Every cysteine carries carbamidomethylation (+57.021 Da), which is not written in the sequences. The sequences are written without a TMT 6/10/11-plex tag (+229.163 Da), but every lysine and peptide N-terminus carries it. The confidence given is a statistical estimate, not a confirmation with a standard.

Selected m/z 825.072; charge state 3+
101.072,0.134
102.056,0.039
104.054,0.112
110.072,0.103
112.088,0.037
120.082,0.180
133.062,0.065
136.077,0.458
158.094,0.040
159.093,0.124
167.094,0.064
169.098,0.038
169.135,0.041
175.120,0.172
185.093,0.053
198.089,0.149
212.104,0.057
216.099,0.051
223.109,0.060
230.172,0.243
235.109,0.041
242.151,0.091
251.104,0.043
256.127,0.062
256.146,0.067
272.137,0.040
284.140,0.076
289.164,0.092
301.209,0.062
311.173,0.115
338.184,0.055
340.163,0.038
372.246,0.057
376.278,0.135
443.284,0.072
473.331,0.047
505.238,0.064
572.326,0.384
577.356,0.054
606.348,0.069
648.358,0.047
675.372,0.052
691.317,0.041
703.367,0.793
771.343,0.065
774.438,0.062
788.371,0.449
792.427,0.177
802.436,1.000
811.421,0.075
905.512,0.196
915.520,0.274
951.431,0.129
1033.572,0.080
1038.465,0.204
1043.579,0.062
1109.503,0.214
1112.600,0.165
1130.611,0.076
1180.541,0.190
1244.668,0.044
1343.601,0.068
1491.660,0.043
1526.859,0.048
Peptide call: AAAEMVIQSYAASYPWSENR 99%
Modified residues: only the fixed ones
Calculated mass: 2472.1946 Da
Matched intensity: 78%
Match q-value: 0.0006
Source protein: CDP-glucose 4,6-dehydratase (rfbG, Q0K7P9)
Protein positions: 166-185
Precursor neutral mass: 2472.194 Da
Peak assignments: 175.120 is y1, 289.164 is y2, 505.238 is y4, 691.317 is y5, 788.371 is y6, 951.431 is y7, 1038.465 is y8, 1109.503 is y9, 1180.541 is y10, 1343.601 is y11, 301.209 is b1, 372.246 is b2, 443.284 is b3, 572.326 is b4, 703.367 is b5, 802.436 is b6, 915.520 is b7, 1043.579 is b8, 1130.611 is b9, 158.094 is y1-NH3, 272.137 is y2-NH3, 771.343 is y6-NH3, 1112.600 is b9-H2O, 675.372 is a5, 774.438 is a6, 198.089 is internal QS-H2O, 216.099 is internal QS, 223.109 is internal SY-CO, 235.109 is internal YA, 242.151 is internal IQ, 251.104 is internal SY, 256.146 is internal PW-CO, 284.140 is internal PW, 101.072 is Q immonium, 102.056 is E immonium, 104.054 is M immonium, 112.088 is R-NH3 immonium, 136.077 is Y immonium, 159.093 is W immonium, 230.172 is cleaved tag

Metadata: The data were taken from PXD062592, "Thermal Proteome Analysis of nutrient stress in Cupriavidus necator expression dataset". Material from Cupriavidus necator H16 was analysed. Conditions of this sample: strain: H16; material: cells. Protein cleavage by trypsin. Instrument of acquisition: Q Exactive. These are deconvoluted peaks, so an ion of higher charge, the precursor included, can appear at its 1+ m/z.